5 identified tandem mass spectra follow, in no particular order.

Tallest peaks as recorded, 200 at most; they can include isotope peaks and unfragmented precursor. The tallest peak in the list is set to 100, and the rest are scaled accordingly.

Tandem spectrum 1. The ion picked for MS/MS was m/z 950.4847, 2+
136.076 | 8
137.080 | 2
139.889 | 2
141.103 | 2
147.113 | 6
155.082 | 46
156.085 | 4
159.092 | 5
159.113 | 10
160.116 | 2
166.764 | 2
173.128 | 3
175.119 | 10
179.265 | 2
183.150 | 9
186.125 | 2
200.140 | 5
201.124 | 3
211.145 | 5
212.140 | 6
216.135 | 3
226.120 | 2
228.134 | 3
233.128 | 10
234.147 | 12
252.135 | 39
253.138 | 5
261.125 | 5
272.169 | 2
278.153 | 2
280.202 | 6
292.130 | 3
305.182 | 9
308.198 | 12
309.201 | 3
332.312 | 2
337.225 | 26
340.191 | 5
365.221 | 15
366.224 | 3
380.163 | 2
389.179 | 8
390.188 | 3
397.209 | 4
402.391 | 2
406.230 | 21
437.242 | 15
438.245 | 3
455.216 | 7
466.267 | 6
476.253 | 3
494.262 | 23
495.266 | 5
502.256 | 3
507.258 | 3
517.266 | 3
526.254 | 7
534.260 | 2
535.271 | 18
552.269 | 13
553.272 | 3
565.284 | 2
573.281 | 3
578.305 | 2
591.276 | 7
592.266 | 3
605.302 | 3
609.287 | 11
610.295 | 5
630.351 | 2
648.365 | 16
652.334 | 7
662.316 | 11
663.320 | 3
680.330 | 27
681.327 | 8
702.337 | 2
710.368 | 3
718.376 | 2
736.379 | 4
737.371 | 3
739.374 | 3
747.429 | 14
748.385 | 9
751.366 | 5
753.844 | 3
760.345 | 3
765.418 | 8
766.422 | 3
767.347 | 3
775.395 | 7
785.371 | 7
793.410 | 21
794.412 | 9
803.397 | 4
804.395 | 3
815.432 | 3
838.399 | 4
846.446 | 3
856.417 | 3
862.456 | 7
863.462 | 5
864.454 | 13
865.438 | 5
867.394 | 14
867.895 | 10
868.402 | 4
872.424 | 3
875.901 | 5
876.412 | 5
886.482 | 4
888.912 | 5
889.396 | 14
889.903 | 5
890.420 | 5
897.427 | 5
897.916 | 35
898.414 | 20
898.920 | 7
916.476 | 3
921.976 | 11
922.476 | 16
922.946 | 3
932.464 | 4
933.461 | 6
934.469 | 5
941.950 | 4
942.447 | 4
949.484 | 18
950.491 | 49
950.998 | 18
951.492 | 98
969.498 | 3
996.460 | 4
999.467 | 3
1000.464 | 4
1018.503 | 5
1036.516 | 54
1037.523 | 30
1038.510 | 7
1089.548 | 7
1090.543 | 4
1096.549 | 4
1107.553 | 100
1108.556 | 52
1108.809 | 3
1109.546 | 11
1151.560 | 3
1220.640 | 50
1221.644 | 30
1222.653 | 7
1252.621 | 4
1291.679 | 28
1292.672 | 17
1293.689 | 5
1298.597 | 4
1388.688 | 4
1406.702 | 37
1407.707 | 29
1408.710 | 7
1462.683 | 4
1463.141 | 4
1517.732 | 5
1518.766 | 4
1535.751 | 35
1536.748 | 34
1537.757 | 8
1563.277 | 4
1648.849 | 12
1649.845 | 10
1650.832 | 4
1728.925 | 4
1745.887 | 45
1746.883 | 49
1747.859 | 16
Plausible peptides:
1) GPPIEDAIASSDVLETASK	almost certain
Chemical formula: C81H134N20O32; Precursor error: +4.0 ppm; Bonds covered: 17 of 18; Source protein: HBS1-like protein (HBS1L, Q9Y450); Taxon: Homo sapiens
Identified fragments:
y1: 147.113
b2: 155.082
b2 iso1: 156.085
int PI-CO: 183.150
int PI: 211.145
y2-H2O: 216.135
y2: 234.147
b3: 252.135
b3 iso1: 253.138
y3: 305.182
int PPI: 308.198
int PPI iso1: 309.201
a4: 337.225
b4: 365.221
b4 iso1: 366.224
y4: 406.230
int PPIE: 437.242
int PPIE iso1: 438.245
int PIED: 455.216
a5: 466.267
b5-H2O: 476.253
b5: 494.262
b5 iso1: 495.266
y5-H2O: 517.266
int PIEDA: 526.254
y5: 535.271
int PPIED: 552.269
int PPIED iso1: 553.272
b6-H2O: 591.276
b6: 609.287
b6 iso1: 610.295
y6-H2O: 630.351
y6: 648.365
a7: 652.334
b7-H2O: 662.316
b7-H2O iso1: 663.320
b7: 680.330
b7 iso1: 681.327
y7: 747.429
a8: 765.418
a8 iso1: 766.422
b8-H2O: 775.395
b8: 793.410
b8 iso1: 794.412
b9-H2O: 846.446
y8: 862.456
y8 iso1: 863.462
b9: 864.454
y18++: 921.976
y18++ iso1: 922.476
y9-NH3: 932.464
b10-H2O: 933.461
b10-H2O iso1: 934.469
y10-H2O: 1018.503
y10: 1036.516
y10 iso1: 1037.523
b11: 1038.510
y11-H2O: 1089.548
y11-H2O iso1: 1090.543
y11: 1107.553
y11 iso1: 1108.556
y12: 1220.640
y12 iso1: 1221.644
y12 iso2: 1222.653
b13: 1252.621
y13: 1291.679
y13 iso1: 1292.672
y14-H2O: 1388.688
y14: 1406.702
y14 iso1: 1407.707
y14 iso2: 1408.710
y15-H2O: 1517.732
y15: 1535.751
y15 iso1: 1536.748
y15 iso2: 1537.757
y16: 1648.849
y16 iso1: 1649.845
y17: 1745.887
y17 iso1: 1746.883

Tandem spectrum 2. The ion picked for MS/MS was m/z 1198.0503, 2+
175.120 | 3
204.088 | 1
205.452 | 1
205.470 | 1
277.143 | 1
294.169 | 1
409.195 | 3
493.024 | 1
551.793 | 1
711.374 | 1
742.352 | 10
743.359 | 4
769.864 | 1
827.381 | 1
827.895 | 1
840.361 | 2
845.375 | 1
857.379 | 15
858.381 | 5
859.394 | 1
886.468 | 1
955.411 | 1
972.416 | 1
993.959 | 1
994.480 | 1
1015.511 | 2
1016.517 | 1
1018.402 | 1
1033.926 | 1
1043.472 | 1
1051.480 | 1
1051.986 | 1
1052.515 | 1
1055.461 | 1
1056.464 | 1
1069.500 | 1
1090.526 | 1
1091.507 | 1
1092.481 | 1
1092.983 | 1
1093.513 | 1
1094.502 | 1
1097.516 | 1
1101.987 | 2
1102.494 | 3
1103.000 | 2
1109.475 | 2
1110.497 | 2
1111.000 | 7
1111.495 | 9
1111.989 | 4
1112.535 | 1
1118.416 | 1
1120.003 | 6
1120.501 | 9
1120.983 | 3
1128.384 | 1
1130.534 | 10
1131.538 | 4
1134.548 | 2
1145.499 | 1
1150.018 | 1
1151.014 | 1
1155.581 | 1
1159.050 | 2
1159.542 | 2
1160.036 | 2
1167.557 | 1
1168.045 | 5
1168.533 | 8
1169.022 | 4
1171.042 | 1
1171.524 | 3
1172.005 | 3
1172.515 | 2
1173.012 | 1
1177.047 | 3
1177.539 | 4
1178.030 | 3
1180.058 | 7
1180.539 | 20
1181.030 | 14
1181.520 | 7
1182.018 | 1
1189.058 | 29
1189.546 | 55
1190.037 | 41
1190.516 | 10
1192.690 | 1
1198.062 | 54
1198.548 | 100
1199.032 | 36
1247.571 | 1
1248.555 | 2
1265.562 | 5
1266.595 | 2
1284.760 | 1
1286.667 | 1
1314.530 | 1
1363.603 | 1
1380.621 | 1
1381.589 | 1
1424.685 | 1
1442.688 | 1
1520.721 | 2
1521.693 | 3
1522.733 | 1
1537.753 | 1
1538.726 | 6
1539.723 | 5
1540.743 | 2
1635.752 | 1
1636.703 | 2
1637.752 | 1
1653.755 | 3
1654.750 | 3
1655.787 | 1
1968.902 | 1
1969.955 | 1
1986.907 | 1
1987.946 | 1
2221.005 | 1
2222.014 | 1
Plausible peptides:
1) HRDLLHNEDRHDDYFQER	almost certain
Chemical formula: C101H147N35O34; Precursor error: +0.5 ppm; Bonds covered: 10 of 17; Source protein: Cleavage and polyadenylation specificity factor subunit 7 (CPSF7, Q8N684); Taxon: Homo sapiens
Identified fragments:
y1: 175.120
b2-NH3: 277.143
b2: 294.169
b3: 409.195
y5: 742.352
y5 iso1: 743.359
b12++: 769.864
b13++: 827.381
y6-NH3: 840.361
y6: 857.379
y6 iso1: 858.381
b7: 886.468
y7: 972.416
y15++: 993.959
b8: 1015.511
b8 iso1: 1016.517
y16++: 1051.480
y16++ iso1: 1051.986
b17-H2O++: 1101.987
b17-H2O++ iso1: 1102.494
b17-H2O++ iso2: 1103.000
y8: 1109.475
b17++: 1111.000
b17++ iso1: 1111.495
b17++ iso2: 1111.989
b9-H2O: 1112.535
b9: 1130.534
b9 iso1: 1131.538
parent-H2O++: 1189.058
parent-NH3++: 1189.546
parent++: 1198.062
y9-H2O: 1247.571
y9-NH3: 1248.555
y9: 1265.562
y10: 1380.621
b12-H2O: 1520.721
b12-NH3: 1521.693
b12: 1538.726
b12 iso1: 1539.723
b13-H2O: 1635.752
b13-NH3: 1636.703
b13: 1653.755
b13 iso1: 1654.750
y15-H2O: 1968.902
y15: 1986.907
b17: 2221.005
b17 iso1: 2222.014

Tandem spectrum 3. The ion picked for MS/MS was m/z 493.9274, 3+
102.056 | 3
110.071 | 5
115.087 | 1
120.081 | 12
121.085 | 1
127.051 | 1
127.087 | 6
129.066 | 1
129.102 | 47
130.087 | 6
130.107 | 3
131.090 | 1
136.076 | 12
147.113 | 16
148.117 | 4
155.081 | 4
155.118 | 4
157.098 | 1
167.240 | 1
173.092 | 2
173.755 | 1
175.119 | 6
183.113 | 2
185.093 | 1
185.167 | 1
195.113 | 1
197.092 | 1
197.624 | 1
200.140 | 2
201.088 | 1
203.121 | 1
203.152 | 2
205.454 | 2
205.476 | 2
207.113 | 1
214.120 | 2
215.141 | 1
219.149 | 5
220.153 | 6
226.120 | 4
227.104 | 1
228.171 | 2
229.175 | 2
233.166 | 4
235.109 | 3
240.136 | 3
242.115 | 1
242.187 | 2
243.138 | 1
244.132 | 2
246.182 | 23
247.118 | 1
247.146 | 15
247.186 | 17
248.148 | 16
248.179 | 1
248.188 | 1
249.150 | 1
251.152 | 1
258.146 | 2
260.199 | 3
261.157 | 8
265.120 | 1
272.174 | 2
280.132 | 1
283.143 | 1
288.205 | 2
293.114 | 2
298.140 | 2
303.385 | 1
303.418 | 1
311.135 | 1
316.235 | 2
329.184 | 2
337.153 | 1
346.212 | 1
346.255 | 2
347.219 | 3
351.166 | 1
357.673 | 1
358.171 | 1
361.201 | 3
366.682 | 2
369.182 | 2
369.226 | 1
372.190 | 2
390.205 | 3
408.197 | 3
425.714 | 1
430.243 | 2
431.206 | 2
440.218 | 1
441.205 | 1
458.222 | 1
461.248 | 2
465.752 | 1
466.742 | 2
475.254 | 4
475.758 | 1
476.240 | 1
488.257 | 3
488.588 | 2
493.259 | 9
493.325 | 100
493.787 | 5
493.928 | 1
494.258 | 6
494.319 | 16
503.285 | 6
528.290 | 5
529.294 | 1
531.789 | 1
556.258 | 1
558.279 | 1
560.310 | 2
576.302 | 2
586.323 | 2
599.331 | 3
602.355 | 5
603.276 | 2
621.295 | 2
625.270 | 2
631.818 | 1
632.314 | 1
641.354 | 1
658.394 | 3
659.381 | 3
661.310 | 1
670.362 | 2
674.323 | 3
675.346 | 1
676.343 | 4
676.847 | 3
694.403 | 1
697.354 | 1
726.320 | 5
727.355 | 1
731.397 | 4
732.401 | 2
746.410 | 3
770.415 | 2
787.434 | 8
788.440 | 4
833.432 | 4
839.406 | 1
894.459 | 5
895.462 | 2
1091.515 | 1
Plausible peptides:
1) KAEEKYEVLENK	almost certain
Chemical formula: C65H106N16O23; Precursor error: -0.9 ppm; Bonds covered: 11 of 11; Source protein: Structural maintenance of chromosomes protein 2 (SMC2, O95347); Taxon: Homo sapiens
Identified fragments:
immonium E: 102.056
y1-H2O: 129.102
y1-NH3: 130.087
y1-H2O iso1: 130.107
y1-NH3 iso1: 131.090
immonium Y: 136.076
y1: 147.113
y1 iso1: 148.117
b2-NH3: 183.113
b2: 200.140
y4-H2O++: 243.138
y2-NH3: 244.132
y2: 261.157
b3: 329.184
b6-NH3++: 366.682
y3-H2O: 372.190
y3: 390.205
b7-NH3++: 431.206
b4-H2O: 440.218
b4: 458.222
parent-NH3+++: 488.257
parent-NH3+++ iso1: 488.588
parent+++: 493.928
y4: 503.285
y9++: 576.302
b5: 586.323
y5: 602.355
y10-H2O++: 631.818
y10-H2O++ iso1: 632.314
y11++: 676.343
y11++ iso1: 676.847
y6: 731.397
y6 iso1: 732.401
y7: 894.459
y7 iso1: 895.462

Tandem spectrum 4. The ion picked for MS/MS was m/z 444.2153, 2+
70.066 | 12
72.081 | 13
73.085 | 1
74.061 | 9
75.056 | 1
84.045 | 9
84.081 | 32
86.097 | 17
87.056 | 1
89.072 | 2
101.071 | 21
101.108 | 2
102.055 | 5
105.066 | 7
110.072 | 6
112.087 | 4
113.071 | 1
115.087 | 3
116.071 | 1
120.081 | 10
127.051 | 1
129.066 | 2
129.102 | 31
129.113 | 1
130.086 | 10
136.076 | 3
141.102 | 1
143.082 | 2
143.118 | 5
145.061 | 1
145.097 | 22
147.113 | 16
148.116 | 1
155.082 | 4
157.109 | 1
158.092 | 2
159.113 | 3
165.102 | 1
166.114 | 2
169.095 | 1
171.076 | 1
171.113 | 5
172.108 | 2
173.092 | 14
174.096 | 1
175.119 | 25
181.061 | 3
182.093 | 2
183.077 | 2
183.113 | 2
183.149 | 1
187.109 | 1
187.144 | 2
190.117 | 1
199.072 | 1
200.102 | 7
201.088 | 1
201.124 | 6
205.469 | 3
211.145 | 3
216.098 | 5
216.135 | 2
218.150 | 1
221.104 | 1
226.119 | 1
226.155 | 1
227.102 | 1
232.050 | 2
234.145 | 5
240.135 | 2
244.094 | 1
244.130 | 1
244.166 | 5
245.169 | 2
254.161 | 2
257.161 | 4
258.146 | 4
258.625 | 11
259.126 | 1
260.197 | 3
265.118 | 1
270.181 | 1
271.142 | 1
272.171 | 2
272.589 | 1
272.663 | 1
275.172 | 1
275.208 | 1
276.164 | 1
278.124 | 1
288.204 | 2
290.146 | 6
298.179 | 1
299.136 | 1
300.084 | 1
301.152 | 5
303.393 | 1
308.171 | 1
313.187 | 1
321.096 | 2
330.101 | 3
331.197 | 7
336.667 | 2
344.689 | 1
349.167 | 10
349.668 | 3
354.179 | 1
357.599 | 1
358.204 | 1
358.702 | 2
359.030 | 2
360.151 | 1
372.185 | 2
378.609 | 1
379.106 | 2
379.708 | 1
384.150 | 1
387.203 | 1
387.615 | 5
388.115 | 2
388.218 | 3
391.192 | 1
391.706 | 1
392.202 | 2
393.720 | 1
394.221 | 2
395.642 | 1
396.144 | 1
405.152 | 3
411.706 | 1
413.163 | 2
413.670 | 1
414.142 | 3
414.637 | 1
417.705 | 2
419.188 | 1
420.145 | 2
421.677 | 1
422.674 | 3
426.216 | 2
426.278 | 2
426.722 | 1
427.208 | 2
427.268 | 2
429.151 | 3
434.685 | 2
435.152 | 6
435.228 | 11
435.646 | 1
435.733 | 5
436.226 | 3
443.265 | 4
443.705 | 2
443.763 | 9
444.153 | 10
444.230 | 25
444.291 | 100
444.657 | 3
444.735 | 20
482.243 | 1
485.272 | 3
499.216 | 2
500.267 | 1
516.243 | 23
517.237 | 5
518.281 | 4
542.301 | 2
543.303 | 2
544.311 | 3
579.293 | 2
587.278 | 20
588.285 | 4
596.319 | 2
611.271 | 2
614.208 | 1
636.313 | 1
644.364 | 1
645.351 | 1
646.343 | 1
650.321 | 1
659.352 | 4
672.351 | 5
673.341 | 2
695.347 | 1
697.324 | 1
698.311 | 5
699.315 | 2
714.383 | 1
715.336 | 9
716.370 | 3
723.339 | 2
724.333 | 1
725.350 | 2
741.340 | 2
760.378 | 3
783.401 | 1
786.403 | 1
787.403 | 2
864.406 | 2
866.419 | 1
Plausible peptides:
1) TAQAPEDR	almost certain
Chemical formula: C35H58N12O15; Precursor error: +1.8 ppm; Bonds covered: 6 of 7; Source protein: Dynamin-binding protein (DNMBP, Q6XZF7); Taxon: Homo sapiens
Identified fragments:
immonium P: 70.066
a1: 74.061
immonium E-H2O: 84.045
immonium Q: 101.071
immonium E: 102.055
immonium R-NH3: 112.087
immonium R: 129.113
a2: 145.097
b2-H2O: 155.082
y1-H2O: 157.109
y1-NH3: 158.092
b2: 173.092
b2 iso1: 174.096
y1: 175.119
y4++: 258.625
y4++ iso1: 259.126
int AQA: 271.142
y2: 290.146
b3: 301.152
y6-H2O++: 349.167
y6-H2O++ iso1: 349.668
b4-H2O: 354.179
b4: 372.185
y3: 419.188
y4-NH3: 499.216
y4: 516.243
y5: 587.278
y5 iso1: 588.285
y6-H2O: 697.324
y6-NH3: 698.311
y6-NH3 iso1: 699.315
y6: 715.336

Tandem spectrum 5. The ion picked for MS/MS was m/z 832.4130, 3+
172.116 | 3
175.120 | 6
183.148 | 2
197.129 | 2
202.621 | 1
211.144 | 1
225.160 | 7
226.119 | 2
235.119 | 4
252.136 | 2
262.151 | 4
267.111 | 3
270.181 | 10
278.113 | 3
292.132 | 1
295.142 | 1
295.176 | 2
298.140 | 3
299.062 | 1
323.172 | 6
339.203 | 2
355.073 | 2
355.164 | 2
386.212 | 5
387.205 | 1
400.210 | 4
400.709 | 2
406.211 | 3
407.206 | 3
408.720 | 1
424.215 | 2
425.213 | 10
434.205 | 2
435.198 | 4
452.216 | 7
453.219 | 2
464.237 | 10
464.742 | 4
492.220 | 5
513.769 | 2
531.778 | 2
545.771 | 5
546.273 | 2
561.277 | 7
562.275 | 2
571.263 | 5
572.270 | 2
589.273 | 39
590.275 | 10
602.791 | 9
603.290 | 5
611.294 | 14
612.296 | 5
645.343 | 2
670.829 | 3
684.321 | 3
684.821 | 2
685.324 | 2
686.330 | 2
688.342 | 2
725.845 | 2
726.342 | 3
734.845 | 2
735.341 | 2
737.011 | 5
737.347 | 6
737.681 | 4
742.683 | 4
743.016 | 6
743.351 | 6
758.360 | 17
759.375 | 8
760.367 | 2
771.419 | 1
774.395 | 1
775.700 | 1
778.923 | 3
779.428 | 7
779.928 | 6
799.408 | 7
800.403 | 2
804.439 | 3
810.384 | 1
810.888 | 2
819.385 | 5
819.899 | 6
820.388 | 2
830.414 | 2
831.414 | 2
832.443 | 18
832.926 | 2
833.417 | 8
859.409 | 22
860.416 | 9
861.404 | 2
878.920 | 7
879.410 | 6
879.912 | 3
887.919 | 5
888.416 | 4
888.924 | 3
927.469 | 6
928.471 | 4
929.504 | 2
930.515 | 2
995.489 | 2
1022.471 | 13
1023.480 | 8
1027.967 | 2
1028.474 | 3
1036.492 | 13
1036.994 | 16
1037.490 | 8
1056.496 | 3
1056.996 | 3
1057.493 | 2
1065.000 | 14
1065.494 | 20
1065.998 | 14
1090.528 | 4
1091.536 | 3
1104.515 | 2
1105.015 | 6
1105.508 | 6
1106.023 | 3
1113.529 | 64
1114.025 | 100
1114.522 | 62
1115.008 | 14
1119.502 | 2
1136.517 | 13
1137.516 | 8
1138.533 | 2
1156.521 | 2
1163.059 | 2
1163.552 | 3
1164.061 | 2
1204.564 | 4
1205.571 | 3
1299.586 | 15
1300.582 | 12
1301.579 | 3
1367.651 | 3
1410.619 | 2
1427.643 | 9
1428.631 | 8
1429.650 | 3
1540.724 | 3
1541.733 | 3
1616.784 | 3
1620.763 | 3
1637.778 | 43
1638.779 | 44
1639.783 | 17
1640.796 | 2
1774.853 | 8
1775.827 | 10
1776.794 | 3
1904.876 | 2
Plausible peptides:
1) AVVPGPAEHPLQYNYTFWYSR	almost certain
Chemical formula: C119H163N29O31; Precursor error: +4.1 ppm; Bonds covered: 17 of 20; Source protein: Eukaryotic translation initiation factor 4E type 2 (EIF4E2, O60573); Taxon: Homo sapiens
Identified fragments:
y1: 175.120
int PL-CO: 183.148
int VP: 197.129
int PL: 211.144
int GPA: 226.119
int HP: 235.119
int PGP: 252.136
y2: 262.151
int EH: 267.111
b3: 270.181
int YN: 278.113
int QY: 292.132
int PAE: 298.140
int PGPA: 323.172
int PLQ: 339.203
int GPAE: 355.164
y3-H2O: 407.206
y3: 425.213
int PAEH: 435.198
int PGPAE: 452.216
int PGPAE iso1: 453.219
int PGPAEH: 589.273
int PGPAEH iso1: 590.275
y4: 611.294
y4 iso1: 612.296
y18+++: 742.683
y18+++ iso1: 743.016
y18+++ iso2: 743.351
y5: 758.360
b15-NH3++: 810.384
y12-NH3++: 810.888
y12++: 819.385
y6: 859.409
y6 iso1: 860.416
y13-H2O++: 878.920
y13-NH3++: 879.410
y13-NH3++ iso1: 879.912
y13++: 887.919
y13++ iso1: 888.416
y13++ iso2: 888.924
y7: 1022.471
y7 iso1: 1023.480
y16-NH3++: 1027.967
y16-NH3++ iso1: 1028.474
y16++: 1036.492
y16++ iso1: 1036.994
y16++ iso2: 1037.490
y17-NH3++: 1056.496
y17-NH3++ iso1: 1056.996
y17-NH3++ iso2: 1057.493
y17++: 1065.000
y17++ iso1: 1065.494
y17++ iso2: 1065.998
y18-H2O++: 1104.515
y18-NH3++: 1105.015
y18-NH3++ iso1: 1105.508
y18++: 1113.529
y18++ iso1: 1114.025
y18++ iso2: 1114.522
y8-NH3: 1119.502
y8: 1136.517
y8 iso1: 1137.516
y19++: 1163.059
y19++ iso1: 1163.552
y19++ iso2: 1164.061
y9: 1299.586
y9 iso1: 1300.582
y9 iso2: 1301.579
y10-NH3: 1410.619
y10: 1427.643
y11: 1540.724
y11 iso1: 1541.733
y12-NH3: 1620.763
y12: 1637.778
y12 iso1: 1638.779
y12 iso2: 1639.783
y12 iso3: 1640.796
y13: 1774.853

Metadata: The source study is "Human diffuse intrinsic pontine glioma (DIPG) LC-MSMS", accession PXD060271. Biological source: Homo sapiens. Proteolysis was carried out with trypsin. Mass spectrometer: Q Exactive HF. Fragmentation method: HCD.